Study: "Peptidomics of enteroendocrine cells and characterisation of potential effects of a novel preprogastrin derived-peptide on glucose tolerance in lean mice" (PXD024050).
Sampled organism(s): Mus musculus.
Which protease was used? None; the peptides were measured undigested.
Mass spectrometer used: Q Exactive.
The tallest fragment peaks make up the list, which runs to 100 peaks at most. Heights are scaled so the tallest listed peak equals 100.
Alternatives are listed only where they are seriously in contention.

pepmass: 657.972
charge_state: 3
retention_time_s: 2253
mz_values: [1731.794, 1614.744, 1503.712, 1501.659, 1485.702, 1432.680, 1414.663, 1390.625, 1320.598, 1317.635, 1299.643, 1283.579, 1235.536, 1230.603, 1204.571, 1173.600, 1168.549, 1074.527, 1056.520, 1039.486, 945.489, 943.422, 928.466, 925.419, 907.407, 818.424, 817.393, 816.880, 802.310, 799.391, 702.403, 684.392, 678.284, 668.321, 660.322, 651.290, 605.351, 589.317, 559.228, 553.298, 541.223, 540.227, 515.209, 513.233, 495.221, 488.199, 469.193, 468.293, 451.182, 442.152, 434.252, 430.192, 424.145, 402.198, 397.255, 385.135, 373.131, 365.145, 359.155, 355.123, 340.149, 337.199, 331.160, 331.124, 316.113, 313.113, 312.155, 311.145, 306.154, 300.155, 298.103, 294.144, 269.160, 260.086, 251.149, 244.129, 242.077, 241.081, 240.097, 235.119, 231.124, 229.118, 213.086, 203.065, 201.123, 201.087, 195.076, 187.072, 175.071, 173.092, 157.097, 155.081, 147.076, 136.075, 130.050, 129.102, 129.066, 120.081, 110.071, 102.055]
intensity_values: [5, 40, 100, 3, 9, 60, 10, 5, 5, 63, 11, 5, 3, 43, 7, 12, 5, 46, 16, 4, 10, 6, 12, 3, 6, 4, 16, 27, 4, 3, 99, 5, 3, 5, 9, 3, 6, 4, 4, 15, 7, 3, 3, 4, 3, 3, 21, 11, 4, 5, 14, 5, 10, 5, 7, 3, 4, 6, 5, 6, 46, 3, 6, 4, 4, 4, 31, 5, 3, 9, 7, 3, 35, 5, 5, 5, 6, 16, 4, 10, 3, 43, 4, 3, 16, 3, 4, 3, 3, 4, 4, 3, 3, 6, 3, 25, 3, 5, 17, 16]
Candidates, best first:
  [Gln->pyro-Glu]-QEVEADSGVEQDPHAKHL (confidence 99%)
PTMs: cyclisation to pyroglutamate on the N-terminus | Monoisotopic mass: 1970.8970 Da | Bond coverage: 12 of 17 | Protein's organism: Mus musculus
Annotated peaks: 102.055 E immonium, 110.071 H immonium, 129.102 int GV-CO, 157.097 int GV, 173.092 int EA-CO, 175.071 int DS-CO, 187.072 int AD, 201.087 int EA, 201.123 int EV-CO, 203.065 int DS, 213.086 a2+, 229.118 int EV, 235.119 int PH, 241.081 b2+, 242.077 int DSG-H2O, 244.129 int SGV, 251.149 y2-H2O+, 260.086 int DSG, 269.160 y2+, 298.103 int EAD-H2O, 300.155 int VEA, 306.154 int PHA, 312.155 a3+, 316.113 int EAD, 331.124 int ADSG, 337.199 int HAK, 340.149 b3+, 359.155 int DSGV, 397.255 y3+, 434.252 int PHAK, 451.182 b4-H2O+, 468.293 y4+, 469.193 b4+, 540.227 b5+, 605.351 y5+, 702.403 y6+, 816.880 y15++, 928.466 y8-NH3+, 945.489 y8+, 1056.520 y9-H2O+, 1074.527 y9+, 1173.600 y10+, 1299.643 y12-H2O+, 1414.663 y13-H2O+, 1432.680 y13+, 1485.702 y14-H2O+, 1503.712 y14+, 1614.744 y15-H2O+